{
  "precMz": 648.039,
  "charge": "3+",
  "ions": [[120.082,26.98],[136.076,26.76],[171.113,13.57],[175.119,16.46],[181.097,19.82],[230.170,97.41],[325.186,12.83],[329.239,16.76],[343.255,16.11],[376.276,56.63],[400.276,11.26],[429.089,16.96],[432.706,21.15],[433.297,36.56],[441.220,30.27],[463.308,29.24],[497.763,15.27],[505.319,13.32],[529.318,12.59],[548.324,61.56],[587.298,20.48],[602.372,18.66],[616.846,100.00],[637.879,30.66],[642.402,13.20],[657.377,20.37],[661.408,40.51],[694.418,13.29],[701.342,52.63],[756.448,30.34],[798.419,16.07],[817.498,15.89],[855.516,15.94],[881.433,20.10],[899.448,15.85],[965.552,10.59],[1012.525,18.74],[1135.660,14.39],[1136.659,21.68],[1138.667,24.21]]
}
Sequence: [TMT6plex]-NNENPTLLGVLN[Deamidated]GK[TMT6plex]
How sure: almost certain, 99%
Modifications: a TMT 6/10/11-plex tag on the N-terminus, deamidation on N12 and a TMT 6/10/11-plex tag on K14; Formula: C79[13C]8H146N20[15N]2O27; Theoretical neutral mass: 1941.0937 Da; Organism: Rattus norvegicus; Observed mass: 1941.095 Da; Stretches of unproven order: N1-E3, P5-T6, G9-V10
Peak identities: y1 (376.276), y2 (433.297), y3 (548.324), y4 (661.408), y6 (817.498), b3 (587.298), b4 (701.342), b6 (899.448), b7 (1012.525), b6-H2O (881.433), whole tag (230.170)

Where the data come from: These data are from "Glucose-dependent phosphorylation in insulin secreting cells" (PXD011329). The sample was prepared from Rattus norvegicus. Conditions of this sample: strain: INS-1E; material: cell lysate; medium: Krebs-Ringer bicarbonate HEPES buffer; multiplexed conditions: high glucose 16.7 mM and low glucose 2.5 mM at 5, 30 and 60 min. For digestion, trypsin was used. Instrument of acquisition: LTQ Orbitrap Elite.